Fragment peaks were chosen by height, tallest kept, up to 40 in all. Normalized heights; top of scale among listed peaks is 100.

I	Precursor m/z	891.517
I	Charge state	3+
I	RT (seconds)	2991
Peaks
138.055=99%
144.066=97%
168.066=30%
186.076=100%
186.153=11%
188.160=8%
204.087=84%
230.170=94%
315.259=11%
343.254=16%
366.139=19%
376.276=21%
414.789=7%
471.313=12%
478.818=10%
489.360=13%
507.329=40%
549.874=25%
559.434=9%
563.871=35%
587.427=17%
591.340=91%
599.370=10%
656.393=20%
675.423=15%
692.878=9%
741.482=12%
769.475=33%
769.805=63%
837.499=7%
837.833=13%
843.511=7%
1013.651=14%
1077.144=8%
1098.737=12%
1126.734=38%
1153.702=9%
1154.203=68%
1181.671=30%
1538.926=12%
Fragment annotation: {"138.06": "HexNAc fragment", "144.07": "HexNAc fragment", "168.07": "HexNAc-2H2O", "186.08": "HexNAc-H2O", "204.09": "HexNAc", "230.17": "tag ion", "366.14": "HexHexNAc", "376.28": "y1", "414.79": "b3 2+", "478.82": "b4 2+", "489.36": "y2", "507.33": "b5 2+", "559.43": "a1", "563.87": "b6 2+", "587.43": "b1", "591.34": "y10 2+", "675.42": "y4", "769.81": "Y0 3+", "837.50": "Y1 3+", "837.83": "Y1 3+ iso1", "843.51": "y6", "1013.65": "b5", "1098.74": "a6", "1126.73": "b6", "1154.20": "Y0 2+", "1181.67": "y10"}
Shortlist:
  (tmt)-K(tmt)LQQGIPPS(O-HexNAc1Hex1)GPAGELK(tmt) (90%)
Formula: C110[13C]12H205N24[15N]3O38; Monoisotopic mass: 2671.5252 Da; Cleavages seen: 9 of 15; Protein: Nucleobindin-2 (NUCB2, P80303); Residues: 400-415; Observed mass: 2671.529 Da; Order not shown by the fragments: L2-Q3, P7-G10, P11-A12, G13-E14

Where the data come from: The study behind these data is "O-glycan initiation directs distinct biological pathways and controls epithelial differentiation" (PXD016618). Sample organism: Homo sapiens. Sample conditions: run type: fraction series; strain: HaCaT; material: keratinocyte cell line; extract: Jacalin lectin enriched desialylated O-glycopeptides; method: TMT10plex, Orbitrap Fusion, HCD/ETD; mixed conditions: wild type, GALNT1 knockout, GALNT2 knockout, GALNT3 knockout (three clones each); fraction: high pH fraction 7. The protease here was trypsin.